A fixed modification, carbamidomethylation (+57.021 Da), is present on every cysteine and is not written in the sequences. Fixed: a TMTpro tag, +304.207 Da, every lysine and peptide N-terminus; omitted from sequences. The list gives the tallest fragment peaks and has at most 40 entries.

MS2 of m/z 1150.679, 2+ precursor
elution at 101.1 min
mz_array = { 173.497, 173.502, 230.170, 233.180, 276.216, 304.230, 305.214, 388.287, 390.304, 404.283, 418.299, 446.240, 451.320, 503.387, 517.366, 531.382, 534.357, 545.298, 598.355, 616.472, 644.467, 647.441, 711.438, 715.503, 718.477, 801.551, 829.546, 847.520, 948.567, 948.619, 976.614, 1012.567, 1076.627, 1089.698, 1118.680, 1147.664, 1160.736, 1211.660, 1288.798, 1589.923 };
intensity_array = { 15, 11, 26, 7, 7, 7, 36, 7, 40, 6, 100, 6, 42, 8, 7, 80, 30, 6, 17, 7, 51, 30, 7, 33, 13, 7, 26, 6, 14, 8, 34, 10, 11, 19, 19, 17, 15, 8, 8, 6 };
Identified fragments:
  451.32 y1 +K
  598.36 y2 +M[Oxidation]
  711.44 y3 +L
  1012.57 y6 +TEA
  1211.66 y8 +AQ
  418.30 b1 +I
  531.38 b2 +L
  644.47 b3 +L
  715.50 b4 +A
  829.55 b5 +N
  976.61 b6 +F
  1089.70 b7 +L
  1160.74 b8 +A
  1288.80 b9 +Q
  1589.92 b12 +TEA
  534.36 y2-CH4SO
  647.44 y3-CH4SO
  718.48 y4-CH4SO
  847.52 y5-CH4SO
  948.57 y6-CH4SO
  1076.63 y7-CH4SO
  1147.66 y8-CH4SO
  390.30 a1
  503.39 a2
  616.47 a3
  801.55 a5
  948.62 a6
  1118.68 parent-CH4SO²⁺
  446.24 int(LANF)
  305.21 whole tag
Top candidate: ILLANFLAQTEALM[Oxidation]K
Confidence: 0.99
Modifications: oxidation on M14
Chemical formula: C93[13C]14H180N20[15N]4O28S
Intensity explained: 88%
Species: Rattus norvegicus
Neutral mass: 2299.343 Da

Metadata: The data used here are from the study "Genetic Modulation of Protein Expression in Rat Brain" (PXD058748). Sample species: Rattus norvegicus. Digestion was done with trypsin. Instrument = Orbitrap Fusion; fragmentation = HCD.